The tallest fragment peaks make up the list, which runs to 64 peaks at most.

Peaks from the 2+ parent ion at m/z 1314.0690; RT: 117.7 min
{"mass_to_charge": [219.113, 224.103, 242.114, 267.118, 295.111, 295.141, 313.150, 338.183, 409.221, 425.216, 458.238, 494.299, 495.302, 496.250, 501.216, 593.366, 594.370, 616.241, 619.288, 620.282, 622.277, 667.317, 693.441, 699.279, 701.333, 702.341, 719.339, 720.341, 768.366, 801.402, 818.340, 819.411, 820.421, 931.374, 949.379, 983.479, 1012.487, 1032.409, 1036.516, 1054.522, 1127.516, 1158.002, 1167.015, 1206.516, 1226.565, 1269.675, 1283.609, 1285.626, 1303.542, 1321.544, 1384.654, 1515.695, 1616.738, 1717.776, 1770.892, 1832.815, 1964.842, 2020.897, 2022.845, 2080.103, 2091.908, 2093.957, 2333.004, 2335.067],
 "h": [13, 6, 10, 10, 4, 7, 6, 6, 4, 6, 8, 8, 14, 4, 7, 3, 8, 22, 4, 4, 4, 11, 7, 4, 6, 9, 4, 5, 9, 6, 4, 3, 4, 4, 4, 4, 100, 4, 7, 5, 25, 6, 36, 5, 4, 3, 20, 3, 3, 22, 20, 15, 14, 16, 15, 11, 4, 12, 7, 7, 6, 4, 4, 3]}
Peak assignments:
224.103 int. PGS-H2O
242.114 int. PGS
267.118 a2
295.111 b2
313.150 int. PGSA
338.183 y2
409.221 y3
496.250 y4
501.216 int. PGSAGM
667.317 y6
768.366 y7
1012.487 y9
1127.516 y10
1158.002 y23-H2O²⁺
1167.015 y23²⁺
1283.609 y12
1384.654 y13
1515.695 y14
1616.738 y15
1717.776 y16
1832.815 y17
2020.897 y19
2091.908 y20
2333.004 y23
Proposed peptide: YMPGSAGMDTTMTGVDPFTGNSAYR
Match probability: 99%
Chemical formula: C111H167N29O39S3; Monoisotopic mass: 2626.1138 Da; Error: +3.7 ppm; Bonds covered: 16 of 24; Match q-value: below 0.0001; Neutral mass: 2626.123 Da; Order taken from the database: Y1-M2, P3-S5, G7-M8, G14-V15, P17-F18, G20-N21, Y24-R25

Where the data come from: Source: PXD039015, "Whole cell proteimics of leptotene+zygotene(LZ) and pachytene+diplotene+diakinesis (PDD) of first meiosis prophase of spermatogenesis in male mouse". The sample was prepared from Mus musculus. Protein cleavage by trypsin. The fragmentation method was HCD, and the measurements were made on Q Exactive Plus.